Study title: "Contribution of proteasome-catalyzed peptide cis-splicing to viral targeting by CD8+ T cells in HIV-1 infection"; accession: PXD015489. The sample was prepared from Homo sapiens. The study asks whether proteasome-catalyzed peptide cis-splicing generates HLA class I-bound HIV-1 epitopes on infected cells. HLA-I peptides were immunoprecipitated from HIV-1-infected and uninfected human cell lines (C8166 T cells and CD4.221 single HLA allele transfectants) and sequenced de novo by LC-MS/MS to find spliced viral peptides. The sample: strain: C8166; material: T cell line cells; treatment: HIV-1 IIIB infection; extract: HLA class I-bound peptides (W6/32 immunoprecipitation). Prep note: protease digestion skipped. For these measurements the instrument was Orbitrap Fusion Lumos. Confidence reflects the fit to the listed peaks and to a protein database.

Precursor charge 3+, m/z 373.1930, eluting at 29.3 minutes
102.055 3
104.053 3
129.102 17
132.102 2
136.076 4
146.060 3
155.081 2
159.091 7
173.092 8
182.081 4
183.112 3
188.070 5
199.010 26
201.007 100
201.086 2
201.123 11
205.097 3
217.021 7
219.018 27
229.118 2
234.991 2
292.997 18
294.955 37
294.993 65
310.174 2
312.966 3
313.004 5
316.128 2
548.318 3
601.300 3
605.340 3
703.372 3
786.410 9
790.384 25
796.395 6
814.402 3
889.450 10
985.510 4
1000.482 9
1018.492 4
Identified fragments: y6 at 790.384 | a2 at 201.123 | y7 at 889.450 | y8-18 at 1000.482 | immonium W at 159.091 | y8 at 1018.492 | immonium E at 102.055 | y1 at 205.097 | b2 at 229.118 | b3-18 at 310.174 | y2-18 at 316.128
Candidate peptides:
1. VEVGDRKEW (prob. 99%)
Calculated mass: 1116.5564 Da
Precursor mass error: +0.7 ppm
Share of listed intensity explained: 17%
Backbone bonds with an ion: 4 of 8
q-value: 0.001
Observed mass: 1116.557 Da